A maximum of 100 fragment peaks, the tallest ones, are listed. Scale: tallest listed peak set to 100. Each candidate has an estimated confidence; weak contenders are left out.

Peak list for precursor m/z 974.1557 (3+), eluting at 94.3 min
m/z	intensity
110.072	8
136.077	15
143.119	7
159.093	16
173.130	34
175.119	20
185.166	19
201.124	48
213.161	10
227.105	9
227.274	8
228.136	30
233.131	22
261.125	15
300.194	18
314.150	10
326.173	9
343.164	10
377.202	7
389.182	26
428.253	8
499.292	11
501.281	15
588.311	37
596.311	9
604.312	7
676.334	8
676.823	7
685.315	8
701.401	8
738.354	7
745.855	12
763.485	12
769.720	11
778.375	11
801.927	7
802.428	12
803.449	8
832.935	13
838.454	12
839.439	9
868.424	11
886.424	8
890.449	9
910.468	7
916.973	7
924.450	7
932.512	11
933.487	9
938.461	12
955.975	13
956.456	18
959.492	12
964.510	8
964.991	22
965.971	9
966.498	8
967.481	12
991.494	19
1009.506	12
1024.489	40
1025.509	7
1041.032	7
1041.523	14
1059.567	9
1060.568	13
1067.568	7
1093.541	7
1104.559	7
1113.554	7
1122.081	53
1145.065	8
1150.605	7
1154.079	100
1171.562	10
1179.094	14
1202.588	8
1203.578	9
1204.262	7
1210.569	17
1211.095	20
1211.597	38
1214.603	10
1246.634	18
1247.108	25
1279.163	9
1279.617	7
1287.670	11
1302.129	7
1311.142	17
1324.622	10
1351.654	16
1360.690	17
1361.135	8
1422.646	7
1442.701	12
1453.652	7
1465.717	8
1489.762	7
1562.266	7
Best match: SLVQAN[Deamidated]PEVAMDSIIHM[Oxidation]TQHISPTQR
How sure: 75%
Alternatives: SLVQANPEVAMDSIIHM[Oxidation]TQHISPTQR with an M+1 precursor, 25%
Organism: Homo sapiens
Observed mass: 2919.445 Da
Matched peaks under the best match:
m/z 175.119: y(1)+
m/z 501.281: y(4)+
m/z 588.311: y(5)+
m/z 701.401: y(6)+
m/z 838.454: y(7)+
m/z 966.498: y(8)+
m/z 1067.568: y(9)+
m/z 1214.603: y(10)+
m/z 1351.654: y(11)+
m/z 676.334: y(11)++
m/z 832.935: y(14)++
m/z 890.449: y(15)++
m/z 955.975: y(16)++
m/z 991.494: y(17)++
m/z 1041.032: y(18)++
m/z 1154.079: y(20)++
m/z 1211.597: y(21)++
m/z 1247.108: y(22)++
m/z 1311.142: y(23)++
m/z 1360.690: y(24)++
m/z 201.124: b(2)+
m/z 300.194: b(3)+
m/z 428.253: b(4)+
m/z 499.292: b(5)+
m/z 1210.569: b(22)++
m/z 1150.605: y(10)-CH4SO+
m/z 1287.670: y(11)-CH4SO+
m/z 959.492: y(17)-CH4SO++
m/z 1122.081: y(20)-CH4SO++
m/z 1145.065: y(20)-H2O++
m/z 1202.588: y(21)-H2O++
m/z 1302.129: y(23)-H2O++
m/z 596.311: b(6)-H2O+
m/z 173.130: a(2)+
m/z 185.166: int LV-CO
m/z 213.161: int LV
m/z 227.105: int PE
m/z 228.136: int VQ
m/z 326.173: int PEV
m/z 110.072: imm(H)

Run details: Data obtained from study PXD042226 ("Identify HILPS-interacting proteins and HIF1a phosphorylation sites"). Sample from Homo sapiens. Sample conditions: material: RNA pull-down eluate; treatment: bait: biotinylated antisense HILPS RNA (control). Digest: trypsin. Acquisition: HCD on Q Exactive.